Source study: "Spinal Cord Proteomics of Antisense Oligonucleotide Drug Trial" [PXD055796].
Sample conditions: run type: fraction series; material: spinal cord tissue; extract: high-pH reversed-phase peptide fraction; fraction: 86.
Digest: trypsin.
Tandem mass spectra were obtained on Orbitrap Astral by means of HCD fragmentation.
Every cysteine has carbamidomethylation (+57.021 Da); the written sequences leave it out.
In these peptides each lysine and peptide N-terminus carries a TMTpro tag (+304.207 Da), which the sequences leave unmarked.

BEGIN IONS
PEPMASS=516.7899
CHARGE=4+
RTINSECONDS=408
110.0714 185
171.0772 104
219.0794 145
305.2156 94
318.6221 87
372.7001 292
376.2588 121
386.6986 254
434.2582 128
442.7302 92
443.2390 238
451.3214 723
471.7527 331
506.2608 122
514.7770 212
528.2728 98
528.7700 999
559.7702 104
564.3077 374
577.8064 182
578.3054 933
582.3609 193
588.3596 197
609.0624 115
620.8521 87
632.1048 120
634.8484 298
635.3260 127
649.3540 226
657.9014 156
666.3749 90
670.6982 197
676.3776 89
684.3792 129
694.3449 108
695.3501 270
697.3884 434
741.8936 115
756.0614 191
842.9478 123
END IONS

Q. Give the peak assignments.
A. 110.07 (imm H), 305.22 (tag ion), 386.70 (b4(2+)), 434.26 (b1), 443.24 (b5(2+)), 451.32 (y1), 471.75 (b6(2+)), 528.77 (b7(2+)), 578.31 (b8(2+)), 582.36 (y2), 634.85 (b9(2+)), 635.33 (b3), 684.38 (b10(2+)), 697.39 (y3), 741.89 (b11(2+))

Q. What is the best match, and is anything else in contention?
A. ENSHLGNVLVDMK
ID confidence: secure, 99%

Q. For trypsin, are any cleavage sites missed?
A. The peptide contains none.

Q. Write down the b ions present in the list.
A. b1, b3, b4, b5, b6, b7, b8, b9, b10 and b11.

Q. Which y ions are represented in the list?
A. y1, y2 and y3.